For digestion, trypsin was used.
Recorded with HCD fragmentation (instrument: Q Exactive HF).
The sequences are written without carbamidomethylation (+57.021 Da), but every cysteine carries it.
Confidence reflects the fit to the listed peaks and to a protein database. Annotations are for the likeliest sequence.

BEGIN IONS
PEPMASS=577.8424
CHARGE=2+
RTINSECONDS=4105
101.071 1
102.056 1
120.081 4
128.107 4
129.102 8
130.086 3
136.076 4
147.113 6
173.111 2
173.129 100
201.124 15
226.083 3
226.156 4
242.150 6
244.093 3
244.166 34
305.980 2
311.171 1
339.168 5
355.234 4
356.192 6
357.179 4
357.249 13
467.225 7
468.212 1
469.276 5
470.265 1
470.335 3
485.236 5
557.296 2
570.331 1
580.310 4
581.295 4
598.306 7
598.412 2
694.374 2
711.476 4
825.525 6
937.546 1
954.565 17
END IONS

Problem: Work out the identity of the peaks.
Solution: y1 (147.113) | y2 (244.166) | y3 (357.249) | y4 (470.335) | y6 (711.476) | y7 (825.525) | y8 (954.565) | b2 (201.124) | b5 (557.296) | y1-H2O (129.102) | y1-NH3 (130.086) | y2-H2O (226.156) | y8-NH3 (937.546) | y8-NH3^2 (469.276) | a2 (173.129) | int EN-H2O (226.083) | int LQ (242.150) | int EN (244.093) | int IEN-H2O (339.168) | int LQI (355.234) | int NLQ (356.192) | int IEN (357.179) | int IENL (470.265) | int ENLQ (485.236) | Imm-Q (101.071) | Imm-E (102.056)

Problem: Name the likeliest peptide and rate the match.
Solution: {"SIENLQILPK": 0.99}

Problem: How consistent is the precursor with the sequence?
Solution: Theory gives m/z 577.8426; the error is then -0.4 ppm.

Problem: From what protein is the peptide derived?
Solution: Isochorismatase (CD630_14010, Q18BR6), residues 110 to 119.

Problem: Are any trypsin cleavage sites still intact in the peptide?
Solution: No site was missed.

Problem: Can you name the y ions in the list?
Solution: y1, y2, y3, y4, y6, y7 and y8.